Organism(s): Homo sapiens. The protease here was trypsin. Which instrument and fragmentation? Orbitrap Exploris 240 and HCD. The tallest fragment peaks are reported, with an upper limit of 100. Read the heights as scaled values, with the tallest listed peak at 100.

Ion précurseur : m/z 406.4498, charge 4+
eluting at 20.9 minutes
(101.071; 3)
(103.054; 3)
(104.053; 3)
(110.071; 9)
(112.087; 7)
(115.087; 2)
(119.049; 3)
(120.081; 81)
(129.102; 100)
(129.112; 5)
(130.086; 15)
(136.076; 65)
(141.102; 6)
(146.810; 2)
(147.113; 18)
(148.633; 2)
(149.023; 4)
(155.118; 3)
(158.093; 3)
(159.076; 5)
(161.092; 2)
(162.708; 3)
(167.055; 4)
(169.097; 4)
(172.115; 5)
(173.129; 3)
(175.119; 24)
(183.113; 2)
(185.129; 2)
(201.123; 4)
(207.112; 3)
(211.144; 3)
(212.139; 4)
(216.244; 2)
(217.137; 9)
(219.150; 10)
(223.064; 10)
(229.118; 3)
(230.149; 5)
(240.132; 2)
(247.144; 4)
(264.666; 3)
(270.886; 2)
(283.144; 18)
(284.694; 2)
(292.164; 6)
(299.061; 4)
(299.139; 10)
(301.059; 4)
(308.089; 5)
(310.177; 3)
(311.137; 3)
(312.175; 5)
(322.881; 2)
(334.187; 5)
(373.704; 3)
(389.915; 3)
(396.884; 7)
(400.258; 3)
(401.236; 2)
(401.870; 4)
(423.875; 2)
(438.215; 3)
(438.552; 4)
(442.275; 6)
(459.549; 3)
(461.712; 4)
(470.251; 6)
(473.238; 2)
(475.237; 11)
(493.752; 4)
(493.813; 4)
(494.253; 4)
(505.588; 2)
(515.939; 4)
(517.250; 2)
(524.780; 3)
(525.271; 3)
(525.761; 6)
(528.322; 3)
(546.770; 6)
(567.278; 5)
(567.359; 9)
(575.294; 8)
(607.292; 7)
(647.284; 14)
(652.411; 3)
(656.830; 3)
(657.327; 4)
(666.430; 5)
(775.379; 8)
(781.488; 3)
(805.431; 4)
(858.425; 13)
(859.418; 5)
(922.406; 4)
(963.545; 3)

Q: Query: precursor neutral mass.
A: It is 1621.770 Da, since (m/z − 1.00728) × 4 gives that value.

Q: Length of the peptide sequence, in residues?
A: Peptide length = 12 residues.

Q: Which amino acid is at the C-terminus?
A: That is arginine (R).

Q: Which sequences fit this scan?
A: VFYYKM[Oxidation]KGDYHR (99%)

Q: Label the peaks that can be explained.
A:
Imm-M: 104.053
Imm-H: 110.071
Imm-R-NH3: 112.087
Imm-F: 120.081
Imm-R: 129.112
Imm-Y: 136.076
y1-NH3: 158.093
y1: 175.119
a2: 219.150
b2: 247.144
y2: 312.175
y10^3: 459.549
y7^2: 461.712
y3: 475.237
y8-NH3^2: 517.250
y8^2: 525.761
y9-CH4SO^2: 575.294
y9^2: 607.292
y5: 647.284
y6: 775.379
y7: 922.406

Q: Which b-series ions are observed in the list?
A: b2.